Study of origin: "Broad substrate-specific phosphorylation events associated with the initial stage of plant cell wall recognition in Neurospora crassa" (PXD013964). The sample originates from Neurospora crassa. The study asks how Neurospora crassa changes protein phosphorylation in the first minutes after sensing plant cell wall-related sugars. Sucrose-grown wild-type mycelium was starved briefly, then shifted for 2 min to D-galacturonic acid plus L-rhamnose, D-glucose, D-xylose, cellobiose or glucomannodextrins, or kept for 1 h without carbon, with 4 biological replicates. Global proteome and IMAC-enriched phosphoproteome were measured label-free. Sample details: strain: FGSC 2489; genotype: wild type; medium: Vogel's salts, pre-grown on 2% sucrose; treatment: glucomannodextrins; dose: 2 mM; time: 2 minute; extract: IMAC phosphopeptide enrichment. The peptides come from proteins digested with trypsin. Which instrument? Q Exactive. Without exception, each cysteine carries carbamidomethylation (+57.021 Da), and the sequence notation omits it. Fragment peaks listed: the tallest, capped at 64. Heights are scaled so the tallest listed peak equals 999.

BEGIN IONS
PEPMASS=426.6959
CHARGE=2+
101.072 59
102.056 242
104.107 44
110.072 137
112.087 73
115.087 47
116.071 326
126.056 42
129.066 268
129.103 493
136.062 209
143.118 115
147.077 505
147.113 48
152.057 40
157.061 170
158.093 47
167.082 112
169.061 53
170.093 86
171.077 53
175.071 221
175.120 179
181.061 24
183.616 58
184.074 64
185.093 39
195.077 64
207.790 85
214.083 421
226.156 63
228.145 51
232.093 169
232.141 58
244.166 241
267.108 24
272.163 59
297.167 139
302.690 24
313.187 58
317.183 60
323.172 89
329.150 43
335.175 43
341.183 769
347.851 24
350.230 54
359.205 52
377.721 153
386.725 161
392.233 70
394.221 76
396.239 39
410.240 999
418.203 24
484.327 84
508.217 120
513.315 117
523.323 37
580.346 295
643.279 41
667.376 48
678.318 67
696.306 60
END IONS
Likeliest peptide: SSGLPS(+79.97)PK
Certainty: almost certain
Modified residues: phosphorylation on S6; Mass error: -2.1 ppm; Intensity explained: 45%; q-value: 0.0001; Protein: Endonuclease III homolog (NTH1, Q1K6M7); Protein positions: 92-99; Taxon: Neurospora crassa; Stretches of unproven order: P5-S6
Peak identities: y1-H2O 129.10, a2 147.08, y1 147.11, b2-H2O 157.06, b2 175.07, b3-H2O 214.08, y2-H2O 226.16, b3 232.09, y2 244.17, y3-H3PO4 313.19, y4-H3PO4 410.24, y4 508.22, y5-H3PO4 523.32, y6-H3PO4 580.35, y7-H3PO4 667.38, y6 678.32